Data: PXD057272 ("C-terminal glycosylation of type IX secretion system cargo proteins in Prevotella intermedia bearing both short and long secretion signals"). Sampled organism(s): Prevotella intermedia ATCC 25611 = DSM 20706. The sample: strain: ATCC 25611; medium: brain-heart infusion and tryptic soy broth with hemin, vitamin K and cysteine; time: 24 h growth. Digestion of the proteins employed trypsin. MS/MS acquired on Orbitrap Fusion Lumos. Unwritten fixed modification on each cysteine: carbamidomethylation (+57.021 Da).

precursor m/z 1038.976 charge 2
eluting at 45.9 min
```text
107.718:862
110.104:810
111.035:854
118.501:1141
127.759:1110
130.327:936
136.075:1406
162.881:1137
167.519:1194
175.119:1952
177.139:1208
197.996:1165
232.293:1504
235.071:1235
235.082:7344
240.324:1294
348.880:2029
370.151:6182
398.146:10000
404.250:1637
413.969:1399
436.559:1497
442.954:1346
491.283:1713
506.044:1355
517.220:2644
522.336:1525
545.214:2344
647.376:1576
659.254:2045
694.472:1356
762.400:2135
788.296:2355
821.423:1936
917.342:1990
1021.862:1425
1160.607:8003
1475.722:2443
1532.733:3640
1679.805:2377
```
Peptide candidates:
1) HD(-h2o)YFGGEEPEIGTNGFGLR: probable, 85%
2) none of these: outside chance, 15%
Modifications: dehydration on D2
Molecular formula: C93H129N25O30
Calculated monoisotopic mass: 2075.9337 Da
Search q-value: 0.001
Neutral mass: 2075.937 Da
Order taken from the database: H1-D2, P9-I11, G12-L18
Assigned peaks: 136.075 imm. Y; 175.119 y1; 235.082 b2; 370.151 a3; 398.146 b3; 517.220 a4; 545.214 b4; 659.254 b6; 788.296 b7; 821.423 y8; 917.342 b8; 1160.607 y11; 1475.722 y14; 1532.733 y15; 1679.805 y16